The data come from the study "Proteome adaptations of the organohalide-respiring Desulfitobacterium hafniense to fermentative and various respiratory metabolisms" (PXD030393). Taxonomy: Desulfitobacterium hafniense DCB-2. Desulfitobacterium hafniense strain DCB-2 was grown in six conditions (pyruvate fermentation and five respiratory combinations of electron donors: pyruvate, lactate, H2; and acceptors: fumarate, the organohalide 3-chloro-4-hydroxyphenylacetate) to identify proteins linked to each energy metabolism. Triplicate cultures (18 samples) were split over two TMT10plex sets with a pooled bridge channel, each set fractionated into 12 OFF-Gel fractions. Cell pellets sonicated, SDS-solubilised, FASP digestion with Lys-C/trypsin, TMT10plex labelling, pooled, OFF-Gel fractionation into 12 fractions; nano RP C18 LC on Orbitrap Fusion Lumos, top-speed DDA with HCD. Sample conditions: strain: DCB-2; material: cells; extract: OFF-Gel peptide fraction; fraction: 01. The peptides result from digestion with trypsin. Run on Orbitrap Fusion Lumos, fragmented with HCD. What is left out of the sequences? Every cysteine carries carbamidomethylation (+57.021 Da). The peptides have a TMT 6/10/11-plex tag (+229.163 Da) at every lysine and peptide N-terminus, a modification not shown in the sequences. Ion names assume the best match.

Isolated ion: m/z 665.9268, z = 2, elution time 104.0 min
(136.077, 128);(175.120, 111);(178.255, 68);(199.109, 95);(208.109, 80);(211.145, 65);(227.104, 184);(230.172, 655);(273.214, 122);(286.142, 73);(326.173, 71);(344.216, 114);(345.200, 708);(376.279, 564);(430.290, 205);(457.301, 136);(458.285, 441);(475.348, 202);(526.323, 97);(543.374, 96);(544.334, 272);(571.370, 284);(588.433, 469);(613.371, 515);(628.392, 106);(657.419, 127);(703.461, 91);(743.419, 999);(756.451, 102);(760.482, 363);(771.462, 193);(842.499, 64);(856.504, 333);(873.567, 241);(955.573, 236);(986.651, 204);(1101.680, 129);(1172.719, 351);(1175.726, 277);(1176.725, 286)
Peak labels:
* 230.172 = whole tag
* 286.142 = int LGD
* 345.200 = b1+
* 376.279 = y1+
* 430.290 = a2+
* 458.285 = b2+
* 475.348 = y2+
* 543.374 = a3+
* 571.370 = b3+
* 588.433 = y3+
* 628.392 = b4+
* 657.419 = parent-NH3++
* 703.461 = y4+
* 743.419 = b5+
* 760.482 = y5+
* 856.504 = b6+
* 873.567 = y6+
* 955.573 = b7+
* 986.651 = y7+
Call: DLLGDLVK
Conf.: near certain, 99%
Also possible: none in contention
Formula: C55[13C]8H109N11[15N]2O17
Calculated mass: 1329.8273 Da
Precursor error: +8.8 ppm
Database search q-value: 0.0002
Protein's organism: Desulfitobacterium hafniense
Residues whose order the peaks leave open: none